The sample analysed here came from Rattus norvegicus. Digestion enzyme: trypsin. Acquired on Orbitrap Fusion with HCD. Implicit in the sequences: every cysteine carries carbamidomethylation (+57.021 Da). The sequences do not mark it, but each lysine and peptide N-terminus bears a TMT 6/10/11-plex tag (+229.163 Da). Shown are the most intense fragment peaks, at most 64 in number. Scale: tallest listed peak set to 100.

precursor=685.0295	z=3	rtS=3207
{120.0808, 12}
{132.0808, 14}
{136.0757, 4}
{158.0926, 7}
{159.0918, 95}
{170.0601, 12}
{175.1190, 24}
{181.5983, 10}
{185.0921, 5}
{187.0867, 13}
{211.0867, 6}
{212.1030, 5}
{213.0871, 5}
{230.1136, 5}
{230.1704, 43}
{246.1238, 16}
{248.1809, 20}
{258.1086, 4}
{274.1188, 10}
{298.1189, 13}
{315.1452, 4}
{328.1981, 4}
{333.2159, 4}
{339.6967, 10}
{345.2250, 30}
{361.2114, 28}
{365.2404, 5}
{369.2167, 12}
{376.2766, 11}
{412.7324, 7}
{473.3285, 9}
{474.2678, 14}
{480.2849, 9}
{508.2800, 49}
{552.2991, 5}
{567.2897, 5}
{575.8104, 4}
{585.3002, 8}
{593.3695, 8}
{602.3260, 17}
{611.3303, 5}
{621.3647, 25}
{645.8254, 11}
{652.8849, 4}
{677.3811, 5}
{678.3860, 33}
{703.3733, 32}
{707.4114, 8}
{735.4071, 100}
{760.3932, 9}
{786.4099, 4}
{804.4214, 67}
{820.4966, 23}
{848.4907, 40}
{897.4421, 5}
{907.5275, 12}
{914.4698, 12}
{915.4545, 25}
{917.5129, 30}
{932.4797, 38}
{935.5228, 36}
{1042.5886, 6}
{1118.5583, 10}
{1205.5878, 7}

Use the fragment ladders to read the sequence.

Precursor: m/z 685.0295; charge: 3+; neutral mass: 2052.067 Da.

y ladder from the C-terminus, baseline water + proton = 19.018:
y1 175.1190: +156.1012 = R
y3 345.2250: +170.1060 = tentatively A + V, or G + L/I, order unknown
y4 474.2678: +129.0428 = E
y5 602.3260: +128.0582 = Q
y6 703.3733: +101.0473 = T
y7 804.4214: +101.0481 = T
y8 932.4797: +128.0583 = Q
y9 1118.5583: +186.0786 = W
y10 1205.5878: +87.0295 = S
Beyond the last y ion, up to the whole peptide (MH+): 847.49 = an unresolved gap

Reading the b ions from the N-terminus, with a proton (1.007) as the start:
b1 361.2114: +360.2041 = M with the terminal +229.16
b2 508.2800: +147.0686 = F
b3 621.3647: +113.0847 = L/I
b4 678.3860: +57.0213 = G
b5 735.4071: +57.0211 = G
b6 848.4907: +113.0836 = L/I
b7 935.5228: +87.0321 = S

What the steps support is MFLGGLSWQTTQE(170.1060 Da)R; they leave the rest open. L = Leu or Ile.

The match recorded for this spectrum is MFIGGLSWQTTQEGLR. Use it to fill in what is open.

- GL: calculated 170.106, observed 170.1060
Peptide mass: 2052.067 Da (calculated).

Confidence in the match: near certain
Ions assigned: 120.08 = Imm-F, 158.09 = y1-NH3, 159.09 = Imm-W, 175.12 = y1, 212.10 = int(QT-H2O), 230.11 = int(QT), 230.17 = cleaved tag, 246.12 = int(SW-CO), 258.11 = int(QE), 274.12 = int(SW), 315.15 = int(WQ), 328.20 = y3-NH3, 333.22 = a1, 345.23 = y3, 361.21 = b1, 474.27 = y4, 480.28 = a2, 508.28 = b2, 585.30 = y5-NH3, 593.37 = a3, 602.33 = y5, 621.36 = b3, 678.39 = b4, 703.37 = y6, 707.41 = a5, 735.41 = b5, 786.41 = y7-H2O, 804.42 = y7, 820.50 = a6, 848.49 = b6, 907.53 = a7, 914.47 = y8-H2O, 915.45 = y8-NH3, 917.51 = b7-H2O, 932.48 = y8, 935.52 = b7, 1118.56 = y9, 1205.59 = y10